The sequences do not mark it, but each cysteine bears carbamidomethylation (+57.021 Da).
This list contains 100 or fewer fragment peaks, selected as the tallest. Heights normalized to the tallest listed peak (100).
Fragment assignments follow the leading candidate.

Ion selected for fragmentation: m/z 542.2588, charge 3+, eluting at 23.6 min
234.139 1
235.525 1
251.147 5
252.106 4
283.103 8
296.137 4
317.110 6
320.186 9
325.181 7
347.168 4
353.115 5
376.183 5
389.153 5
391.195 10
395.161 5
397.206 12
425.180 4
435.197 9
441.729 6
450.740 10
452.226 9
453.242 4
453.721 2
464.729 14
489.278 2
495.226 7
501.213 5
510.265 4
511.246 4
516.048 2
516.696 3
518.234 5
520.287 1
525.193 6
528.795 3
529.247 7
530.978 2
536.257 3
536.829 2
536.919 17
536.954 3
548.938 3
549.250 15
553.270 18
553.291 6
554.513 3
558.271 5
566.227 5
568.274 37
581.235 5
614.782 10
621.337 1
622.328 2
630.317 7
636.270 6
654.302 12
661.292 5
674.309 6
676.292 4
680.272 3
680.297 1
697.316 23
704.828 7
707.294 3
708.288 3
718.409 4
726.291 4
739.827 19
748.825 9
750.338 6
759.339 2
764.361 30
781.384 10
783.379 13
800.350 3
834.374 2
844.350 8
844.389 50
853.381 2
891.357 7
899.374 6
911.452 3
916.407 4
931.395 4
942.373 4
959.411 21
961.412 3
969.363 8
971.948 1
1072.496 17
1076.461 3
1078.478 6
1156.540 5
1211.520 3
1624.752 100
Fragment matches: y3 +YSK = 397.206; y4 +N = 511.246; y5 +G = 568.274; y6 +E = 697.316; y7 +F = 844.389; y8 +D = 959.411; y9 +L = 1072.496; y13++ = 748.825; b4 = 452.226; b5 +T = 553.270; b7 +LD = 781.384; b7++ = 391.195; b8++ +F = 464.729; b9++ +E = 529.247; b11++ +GN = 614.782; b13++ +YS = 739.827; y6-NH3 = 680.297; y8-NH3 = 942.373; b4-NH3 = 435.197; b7-NH3 = 764.361; b10-NH3++ = 549.250; b11-NH3 = 1211.520; prec-H2O+++ = 536.257; prec = 1624.752; internal GHT = 296.137; internal LDF = 376.183; internal EGHT = 425.180
Candidate sequences: {"KEGHTLDFEGNYSK": "99%"}
PTMs: none
Precursor mass error: +1.0 ppm
Explained intensity: 58%
Bonds covered: 10 of 13
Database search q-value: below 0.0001
Protein: Outer membrane receptor for ferrienterochelin and colicins (SAMN05444388_103236, A0A1M5KW87)
Residues the ladder does not order: E2-H4, Y12-S13

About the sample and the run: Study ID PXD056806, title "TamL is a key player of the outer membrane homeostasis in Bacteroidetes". Organism(s): Flavobacterium johnsoniae. The sample: medium: CYE medium. Protease for the digest: trypsin. Which instrument? timsTOF Pro.